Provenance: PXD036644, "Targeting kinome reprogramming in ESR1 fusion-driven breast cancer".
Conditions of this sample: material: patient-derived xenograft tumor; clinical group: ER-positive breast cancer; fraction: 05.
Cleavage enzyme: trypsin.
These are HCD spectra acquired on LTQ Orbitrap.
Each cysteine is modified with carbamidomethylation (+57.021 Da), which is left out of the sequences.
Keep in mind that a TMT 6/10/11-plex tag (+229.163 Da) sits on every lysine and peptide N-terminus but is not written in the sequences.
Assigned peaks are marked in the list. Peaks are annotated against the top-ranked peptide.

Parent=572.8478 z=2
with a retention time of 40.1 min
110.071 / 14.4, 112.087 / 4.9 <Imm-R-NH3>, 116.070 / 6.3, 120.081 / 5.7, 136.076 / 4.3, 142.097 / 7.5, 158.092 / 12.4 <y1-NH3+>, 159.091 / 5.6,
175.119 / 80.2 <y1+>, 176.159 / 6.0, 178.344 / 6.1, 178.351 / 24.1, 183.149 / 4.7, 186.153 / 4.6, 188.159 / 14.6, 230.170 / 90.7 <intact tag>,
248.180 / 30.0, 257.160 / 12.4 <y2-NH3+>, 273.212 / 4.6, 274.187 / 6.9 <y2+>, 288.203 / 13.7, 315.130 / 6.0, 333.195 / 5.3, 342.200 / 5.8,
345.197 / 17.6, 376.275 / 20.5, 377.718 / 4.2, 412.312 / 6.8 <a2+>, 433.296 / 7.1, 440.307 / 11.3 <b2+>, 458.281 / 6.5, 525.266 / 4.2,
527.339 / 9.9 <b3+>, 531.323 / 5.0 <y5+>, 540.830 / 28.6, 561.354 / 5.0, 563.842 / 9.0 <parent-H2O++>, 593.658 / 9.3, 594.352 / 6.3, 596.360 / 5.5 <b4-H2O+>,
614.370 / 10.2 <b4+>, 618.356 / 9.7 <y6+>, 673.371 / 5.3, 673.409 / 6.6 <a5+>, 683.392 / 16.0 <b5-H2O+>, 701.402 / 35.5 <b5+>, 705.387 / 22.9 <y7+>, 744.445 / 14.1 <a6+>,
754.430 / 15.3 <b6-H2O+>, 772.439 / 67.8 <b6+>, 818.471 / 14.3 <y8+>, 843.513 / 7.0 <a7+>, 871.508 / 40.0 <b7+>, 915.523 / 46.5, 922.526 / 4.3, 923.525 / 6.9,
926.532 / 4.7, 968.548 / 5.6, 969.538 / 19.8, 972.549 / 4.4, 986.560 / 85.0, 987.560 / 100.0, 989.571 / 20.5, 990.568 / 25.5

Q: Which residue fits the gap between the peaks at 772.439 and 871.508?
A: For a gap of 99.069, the match is valine (V), with residue mass 99.068.

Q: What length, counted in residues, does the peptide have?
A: A total of 9 residues.

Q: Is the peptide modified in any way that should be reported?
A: None.

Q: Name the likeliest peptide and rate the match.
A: PLSSSAVVR, 99%

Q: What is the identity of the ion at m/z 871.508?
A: The identity of the m/z 871.508 peak is b7+: the first 7 residues (PLSSSAV), charge 1+.

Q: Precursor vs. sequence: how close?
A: -0.4 ppm, based on a calculated m/z of 572.8480.

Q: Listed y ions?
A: y1, y2, y5, y6, y7 and y8.